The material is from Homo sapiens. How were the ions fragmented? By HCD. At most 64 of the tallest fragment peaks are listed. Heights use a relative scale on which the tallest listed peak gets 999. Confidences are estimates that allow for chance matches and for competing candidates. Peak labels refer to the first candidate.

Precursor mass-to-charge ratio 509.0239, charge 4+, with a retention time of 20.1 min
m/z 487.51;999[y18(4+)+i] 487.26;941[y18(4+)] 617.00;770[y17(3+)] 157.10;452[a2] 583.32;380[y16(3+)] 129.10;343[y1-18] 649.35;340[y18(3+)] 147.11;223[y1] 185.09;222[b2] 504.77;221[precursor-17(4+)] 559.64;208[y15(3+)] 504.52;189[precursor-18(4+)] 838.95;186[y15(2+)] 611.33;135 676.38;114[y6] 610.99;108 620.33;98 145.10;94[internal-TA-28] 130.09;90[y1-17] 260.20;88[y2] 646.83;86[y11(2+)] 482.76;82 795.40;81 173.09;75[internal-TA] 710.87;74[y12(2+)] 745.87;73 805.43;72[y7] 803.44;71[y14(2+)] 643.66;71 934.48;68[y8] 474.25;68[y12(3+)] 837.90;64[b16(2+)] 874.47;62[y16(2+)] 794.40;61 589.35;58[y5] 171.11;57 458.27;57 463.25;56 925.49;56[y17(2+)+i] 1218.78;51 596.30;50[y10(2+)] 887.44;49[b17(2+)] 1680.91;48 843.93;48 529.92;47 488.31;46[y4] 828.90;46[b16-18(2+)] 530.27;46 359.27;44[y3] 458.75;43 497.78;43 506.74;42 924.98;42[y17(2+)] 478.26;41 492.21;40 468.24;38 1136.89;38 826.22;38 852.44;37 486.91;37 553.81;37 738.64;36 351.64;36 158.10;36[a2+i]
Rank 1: SPTAAGKKTEKEESTEVLK (confident, 99%)
Calculated monoisotopic mass: 2032.0688 Da
Precursor mass error: -1.1 ppm
Intensity explained: 81%
Bonds covered: 16 of 18
Taxon: Homo sapiens
Observed mass: 2032.066 Da
Residues whose order the peaks leave open: G6-K7, E10-K11